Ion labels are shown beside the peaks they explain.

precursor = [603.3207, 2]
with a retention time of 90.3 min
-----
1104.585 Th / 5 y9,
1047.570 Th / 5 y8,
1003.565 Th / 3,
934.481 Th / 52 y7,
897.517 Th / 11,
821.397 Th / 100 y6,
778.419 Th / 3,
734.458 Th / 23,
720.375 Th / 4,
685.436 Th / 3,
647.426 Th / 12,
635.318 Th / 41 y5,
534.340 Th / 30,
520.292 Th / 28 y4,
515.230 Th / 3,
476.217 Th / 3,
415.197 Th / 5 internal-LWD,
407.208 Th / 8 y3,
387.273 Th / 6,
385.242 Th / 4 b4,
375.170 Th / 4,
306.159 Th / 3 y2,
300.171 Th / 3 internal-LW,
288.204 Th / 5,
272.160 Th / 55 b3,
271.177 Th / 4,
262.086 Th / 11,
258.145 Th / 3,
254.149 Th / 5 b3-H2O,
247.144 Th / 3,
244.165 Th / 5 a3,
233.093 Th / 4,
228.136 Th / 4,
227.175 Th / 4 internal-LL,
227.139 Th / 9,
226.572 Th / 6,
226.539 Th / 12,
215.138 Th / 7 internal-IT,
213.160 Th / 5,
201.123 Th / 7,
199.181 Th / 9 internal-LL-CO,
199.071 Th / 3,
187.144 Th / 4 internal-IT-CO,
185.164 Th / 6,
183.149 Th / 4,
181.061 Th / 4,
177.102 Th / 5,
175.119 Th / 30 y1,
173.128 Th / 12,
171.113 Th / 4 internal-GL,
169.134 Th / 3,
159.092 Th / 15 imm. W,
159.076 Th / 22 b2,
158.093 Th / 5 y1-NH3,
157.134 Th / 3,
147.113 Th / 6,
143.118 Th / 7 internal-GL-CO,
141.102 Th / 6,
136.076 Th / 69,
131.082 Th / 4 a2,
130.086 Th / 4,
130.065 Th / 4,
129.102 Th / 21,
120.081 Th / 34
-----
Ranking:
1) TGLLWDITMR (99%)
Mods: none; Mass error: -0.5 ppm; Matched intensity: 54%; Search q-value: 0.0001; From protein: Glycoamylase-like domain-containing protein (Ferpe_0806, H9UBM9); Residues: 371-380; Species: Fervidobacterium pennivorans; Residues whose order the peaks leave open: none

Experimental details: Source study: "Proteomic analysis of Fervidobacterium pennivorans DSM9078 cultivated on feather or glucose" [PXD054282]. This sample is of Fervidobacterium pennivorans DSM 9078 origin. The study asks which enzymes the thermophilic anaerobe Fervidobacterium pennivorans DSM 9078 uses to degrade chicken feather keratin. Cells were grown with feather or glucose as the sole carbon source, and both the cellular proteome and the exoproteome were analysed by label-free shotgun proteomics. The sample: strain: DSM 9078; genome: CP003260. Proteins were proteolysed with trypsin. Data acquired on Orbitrap Exploris 480.